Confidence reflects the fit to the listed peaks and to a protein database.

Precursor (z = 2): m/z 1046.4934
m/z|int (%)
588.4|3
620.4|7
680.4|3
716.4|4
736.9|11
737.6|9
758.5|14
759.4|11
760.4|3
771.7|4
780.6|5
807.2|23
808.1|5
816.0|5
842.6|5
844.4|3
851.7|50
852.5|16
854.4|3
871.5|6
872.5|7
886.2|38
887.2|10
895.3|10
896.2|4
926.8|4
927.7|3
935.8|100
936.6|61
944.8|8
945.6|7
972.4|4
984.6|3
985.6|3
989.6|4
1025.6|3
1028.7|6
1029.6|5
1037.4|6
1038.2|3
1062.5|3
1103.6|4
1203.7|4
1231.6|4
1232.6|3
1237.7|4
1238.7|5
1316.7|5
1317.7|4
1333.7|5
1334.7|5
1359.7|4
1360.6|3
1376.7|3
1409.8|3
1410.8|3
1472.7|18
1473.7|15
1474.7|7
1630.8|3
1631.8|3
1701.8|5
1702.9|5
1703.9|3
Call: M(ox)AQQLQQQMQQISAASVW
Match probability: 90%
Modifications: oxidation on M1
Monoisotopic mass: 2090.9877 Da
Precursor error: -7.4 ppm
Backbone bonds with an ion: 6 of 17
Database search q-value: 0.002
Organism: Homo sapiens
Observed mass: 2090.972 Da
Termini: one end was not made by the enzyme
Order not shown by the fragments: M1-L5, Q7-M9, Q10-I12, S13-A14, S16-W18
Fragment assignments:
b(5)	588.4
y(6)	620.4
b(6)	716.4
y(9)	989.6
y(12)	1376.7
b(12)	1472.7
b(12) isotope	1473.7
b(14)	1630.8
b(14) isotope	1631.8
b(15)	1701.8
b(15) isotope	1702.9

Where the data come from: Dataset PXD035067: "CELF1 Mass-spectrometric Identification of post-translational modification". The sample was sourced from Homo sapiens. Conditions of this sample: strain: MCF-10A; material: cells, GFP-CELF1 immunoprecipitate gel band; genotype: overexpression of GFP-tagged wild-type CELF1; extract: chymotrypsin digest. Digestion enzyme: chymotrypsin. Run on Orbitrap Fusion Lumos, fragmented with CID. The fragment scans are low resolution (about ±0.5 m/z).